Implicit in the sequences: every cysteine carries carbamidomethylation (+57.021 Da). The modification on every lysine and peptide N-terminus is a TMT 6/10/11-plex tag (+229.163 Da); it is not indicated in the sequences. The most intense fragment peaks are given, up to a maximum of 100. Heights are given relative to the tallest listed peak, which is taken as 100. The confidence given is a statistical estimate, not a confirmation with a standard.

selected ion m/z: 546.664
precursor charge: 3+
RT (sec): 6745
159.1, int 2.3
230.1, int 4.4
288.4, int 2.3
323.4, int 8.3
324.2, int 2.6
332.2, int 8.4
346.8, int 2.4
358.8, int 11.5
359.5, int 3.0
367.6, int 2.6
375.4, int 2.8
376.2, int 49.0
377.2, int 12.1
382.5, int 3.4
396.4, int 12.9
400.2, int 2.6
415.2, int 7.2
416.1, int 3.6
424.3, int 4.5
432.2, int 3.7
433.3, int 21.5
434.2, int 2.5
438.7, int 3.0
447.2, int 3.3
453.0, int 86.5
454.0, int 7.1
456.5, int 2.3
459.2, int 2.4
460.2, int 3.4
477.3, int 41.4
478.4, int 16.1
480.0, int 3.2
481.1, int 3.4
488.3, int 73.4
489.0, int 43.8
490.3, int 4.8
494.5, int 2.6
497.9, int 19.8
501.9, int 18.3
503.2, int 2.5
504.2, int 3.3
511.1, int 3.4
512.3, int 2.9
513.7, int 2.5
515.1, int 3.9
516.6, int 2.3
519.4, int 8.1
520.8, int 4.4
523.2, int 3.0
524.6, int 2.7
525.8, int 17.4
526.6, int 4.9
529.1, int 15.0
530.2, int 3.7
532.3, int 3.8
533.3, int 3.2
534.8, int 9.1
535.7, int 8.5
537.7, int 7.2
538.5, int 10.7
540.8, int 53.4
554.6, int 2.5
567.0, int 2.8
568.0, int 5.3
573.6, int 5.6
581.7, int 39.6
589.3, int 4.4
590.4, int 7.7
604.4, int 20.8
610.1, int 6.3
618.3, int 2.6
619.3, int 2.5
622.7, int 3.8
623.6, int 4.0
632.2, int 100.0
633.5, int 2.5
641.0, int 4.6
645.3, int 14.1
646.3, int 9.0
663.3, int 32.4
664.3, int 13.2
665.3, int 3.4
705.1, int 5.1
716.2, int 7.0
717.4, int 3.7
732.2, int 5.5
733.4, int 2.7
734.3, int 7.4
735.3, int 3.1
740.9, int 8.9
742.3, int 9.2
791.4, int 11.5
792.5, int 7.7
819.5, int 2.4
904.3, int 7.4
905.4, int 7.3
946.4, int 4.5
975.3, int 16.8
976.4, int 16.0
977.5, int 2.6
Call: GNPPPVIAWTK
Confidence: near certain
Other contenders: none found
Mods: only the fixed ones; Calculated mass: 1636.9707 Da
Fragment matches: {"immonium W": 159.1, "y3++": 332.2, "y1": 376.2, "y1 iso1": 377.2, "b6++": 396.4, "b7++": 453.0, "y2": 477.3, "y2 iso1": 478.4, "b8++": 488.3, "precursor-H2O+++": 540.8, "b9++": 581.7, "b10++": 632.2, "y3-H2O": 645.3, "y3": 663.3, "y3 iso1": 664.3, "y4": 734.3, "y4 iso1": 735.3, "b6": 791.4}

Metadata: Sample from Homo sapiens. Sample details: run type: fraction series; material: hiPSC-derived pancreatic endocrine cells and adult pancreatic islets (mixed in TMT pool); extract: basic pH reversed-phase peptide fraction. The protein sample was treated with trypsin for digestion. MS/MS on Orbitrap Fusion, fragmentation by CID. Expect fragment mass errors of up to 0.5 m/z.